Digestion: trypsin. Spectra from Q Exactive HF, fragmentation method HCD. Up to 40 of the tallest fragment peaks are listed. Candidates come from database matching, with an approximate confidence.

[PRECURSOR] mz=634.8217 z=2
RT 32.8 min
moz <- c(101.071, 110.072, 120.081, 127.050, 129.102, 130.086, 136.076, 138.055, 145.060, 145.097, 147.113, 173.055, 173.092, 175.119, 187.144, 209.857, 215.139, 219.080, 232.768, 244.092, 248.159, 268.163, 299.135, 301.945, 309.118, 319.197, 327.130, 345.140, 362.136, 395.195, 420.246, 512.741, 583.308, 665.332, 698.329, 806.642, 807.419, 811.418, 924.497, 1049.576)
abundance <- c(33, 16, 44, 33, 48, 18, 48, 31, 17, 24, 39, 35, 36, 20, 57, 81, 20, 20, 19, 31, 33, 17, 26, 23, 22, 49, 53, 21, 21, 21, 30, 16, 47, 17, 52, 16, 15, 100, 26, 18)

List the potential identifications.
  GN[Deamidated]ATLLDYTATK, probability 99%

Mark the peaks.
{"y1-H2O": 129.102, "y1-NH3": 130.086, "immonium Y": 136.076, "a2": 145.060, "int(AT-CO)": 145.097, "y1": 147.113, "b2": 173.055, "int(AT)": 173.092, "int(TL-CO)": 187.144, "int(TL)": 215.139, "b3": 244.092, "y2": 248.159, "y3": 319.197, "b4-H2O": 327.130, "b4": 345.140, "y4": 420.246, "y5": 583.308, "y6": 698.329, "y7": 811.418, "y8": 924.497}

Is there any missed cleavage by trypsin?
No missed sites.

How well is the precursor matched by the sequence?
Calc. m/z 634.8221, error -0.6 ppm.